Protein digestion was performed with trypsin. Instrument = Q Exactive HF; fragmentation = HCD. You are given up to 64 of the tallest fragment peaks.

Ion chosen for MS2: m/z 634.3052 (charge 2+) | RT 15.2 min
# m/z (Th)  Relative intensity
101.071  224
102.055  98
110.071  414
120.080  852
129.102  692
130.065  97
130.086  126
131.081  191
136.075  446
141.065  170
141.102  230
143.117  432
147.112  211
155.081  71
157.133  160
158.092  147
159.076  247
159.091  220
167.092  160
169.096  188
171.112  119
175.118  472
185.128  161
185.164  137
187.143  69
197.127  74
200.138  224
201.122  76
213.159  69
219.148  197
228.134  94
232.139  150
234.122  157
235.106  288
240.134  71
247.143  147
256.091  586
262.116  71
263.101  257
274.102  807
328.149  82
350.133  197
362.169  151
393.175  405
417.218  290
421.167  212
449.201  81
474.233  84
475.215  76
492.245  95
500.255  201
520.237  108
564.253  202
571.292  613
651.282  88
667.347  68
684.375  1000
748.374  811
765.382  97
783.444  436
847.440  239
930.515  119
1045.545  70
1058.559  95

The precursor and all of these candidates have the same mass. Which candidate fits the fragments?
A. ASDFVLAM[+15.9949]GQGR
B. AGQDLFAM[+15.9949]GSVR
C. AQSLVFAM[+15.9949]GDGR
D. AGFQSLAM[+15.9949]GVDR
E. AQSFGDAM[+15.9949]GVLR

Choose A, ASDFVLAM[+15.9949]GQGR.

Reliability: 99%
Peak identities: 684.375 [y7-CH4SO]; 120.080 [imm F]; 748.374 [y7]; 274.102 [b3]; 571.292 [y6-CH4SO]; 256.091 [b3-H2O]; 175.118 [y1]; 783.444 [y8-CH4SO]; 393.175 [a4]; 417.218 [y4]; 159.076 [b2]; 847.440 [y8]; 101.071 [imm Q]; 421.167 [b4]; 564.253 [y5]; 500.255 [y5-CH4SO]; 350.133 [SDF internal]; 131.081 [a2]; 141.065 [b2-H2O]; 362.169 [DFV internal]; 232.139 [y2]; 158.092 [y1-NH3]; 930.515 [y9-CH4SO]; 520.237 [b5]; 492.245 [a5]; 449.201 [SDFV internal]